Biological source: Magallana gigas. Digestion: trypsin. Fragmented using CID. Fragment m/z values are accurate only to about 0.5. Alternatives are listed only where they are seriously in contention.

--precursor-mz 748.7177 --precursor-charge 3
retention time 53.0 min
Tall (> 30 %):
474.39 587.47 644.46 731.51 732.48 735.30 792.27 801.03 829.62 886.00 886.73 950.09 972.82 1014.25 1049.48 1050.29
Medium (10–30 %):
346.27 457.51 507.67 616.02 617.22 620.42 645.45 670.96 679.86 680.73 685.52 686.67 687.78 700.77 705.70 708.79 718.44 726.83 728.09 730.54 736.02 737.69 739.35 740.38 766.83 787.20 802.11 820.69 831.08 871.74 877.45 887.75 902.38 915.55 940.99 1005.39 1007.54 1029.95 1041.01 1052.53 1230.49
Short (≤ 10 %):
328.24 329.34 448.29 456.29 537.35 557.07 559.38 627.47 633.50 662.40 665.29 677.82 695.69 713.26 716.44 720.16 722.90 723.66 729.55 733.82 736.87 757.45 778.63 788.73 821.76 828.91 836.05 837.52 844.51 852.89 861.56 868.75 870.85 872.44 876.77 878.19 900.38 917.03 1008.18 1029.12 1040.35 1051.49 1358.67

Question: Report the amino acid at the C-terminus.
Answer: K, that is, lysine.

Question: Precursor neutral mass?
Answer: Neutral mass = 3 × (m/z − 1.00728) = 2243.131 Da.

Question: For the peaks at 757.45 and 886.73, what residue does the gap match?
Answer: Observed 129.28, residue mass 129.04, matched to glutamate (E).

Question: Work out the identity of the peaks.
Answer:
- 328.24: y3-H2O
- 329.34: y3-NH3
- 346.27: y3
- 456.29: y4-H2O
- 474.39: y4
- 559.38: b10++
- 587.47: y5
- 616.02: b11++
- 617.22: b5
- 627.47: y6-NH3
- 644.46: y6
- 645.45: y6 isotope
- 679.86: b12++
- 730.54: b6
- 757.45: y7
- 792.27: b14-H2O++
- 801.03: b14++
- 820.69: b15-H2O++
- 829.62: b15++
- 844.51: b7
- 886.00: b16++
- 886.73: y8
- 887.75: y8 isotope
- 915.55: b8
- 950.09: b17++
- 1007.54: y18++
- 1014.25: b18++
- 1049.48: b19++
- 1358.67: b12

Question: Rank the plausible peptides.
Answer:
- TEEEKINASDLQEIGLQQAK (firm, 99%)

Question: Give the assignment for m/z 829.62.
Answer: The signal at m/z 829.62 corresponds to b15++, namely the first 15 residues (TEEEKINASDLQEIG), charge 2+.

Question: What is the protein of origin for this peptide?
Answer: Sperm-associated antigen 17 (CGI_10016510, K1QWS1), residues 1776 to 1795; it is shared, with other genes numbering 4.

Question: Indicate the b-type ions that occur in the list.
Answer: b5, b6, b7, b8, b10, b11, b12, b14, b15, b16, b17, b18 and b19.

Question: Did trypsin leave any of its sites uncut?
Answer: Missed cleavages: 1; C-terminal to K5.